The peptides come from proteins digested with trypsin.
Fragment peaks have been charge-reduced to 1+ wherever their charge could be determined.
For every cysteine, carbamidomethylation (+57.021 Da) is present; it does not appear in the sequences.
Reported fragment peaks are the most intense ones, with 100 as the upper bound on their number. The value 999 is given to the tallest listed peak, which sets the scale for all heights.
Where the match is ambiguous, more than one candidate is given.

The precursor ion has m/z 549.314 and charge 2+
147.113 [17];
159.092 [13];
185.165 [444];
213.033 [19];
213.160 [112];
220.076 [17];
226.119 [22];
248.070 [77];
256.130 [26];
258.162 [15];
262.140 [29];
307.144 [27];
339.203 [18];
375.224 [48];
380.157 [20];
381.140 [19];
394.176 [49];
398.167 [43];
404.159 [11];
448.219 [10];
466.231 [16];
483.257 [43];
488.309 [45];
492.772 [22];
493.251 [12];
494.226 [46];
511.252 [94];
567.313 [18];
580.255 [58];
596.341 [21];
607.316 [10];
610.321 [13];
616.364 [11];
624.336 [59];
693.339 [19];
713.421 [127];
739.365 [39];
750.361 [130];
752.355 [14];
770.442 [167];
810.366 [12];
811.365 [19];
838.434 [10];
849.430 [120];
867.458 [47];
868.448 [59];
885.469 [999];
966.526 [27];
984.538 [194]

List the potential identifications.
IVN[Deamidated]GPQILDK
Estimated probability: 99%
Also possible: none close

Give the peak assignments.
mz,ion
885.47,y8
185.17,a2
984.54,y9
770.44,y7
713.42,y6
213.16,b2
868.45,y8-NH3
375.22,y3
867.46,y8-H2O
488.31,y4
398.17,int. N[Deamidated]GPQ
262.14,y2
966.53,y9-H2O
492.77,y9²⁺
226.12,int. PQ
567.31,int. PQILD
339.20,int. PQI
147.11,y1
610.32,b6
616.36,y5

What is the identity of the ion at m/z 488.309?
It is y4 at m/z 488.309: the last 4 residues (ILDK), charge 1+.

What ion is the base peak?
m/z 885.469 represents y8, namely the last 8 residues (NGPQILDK), charge 1+.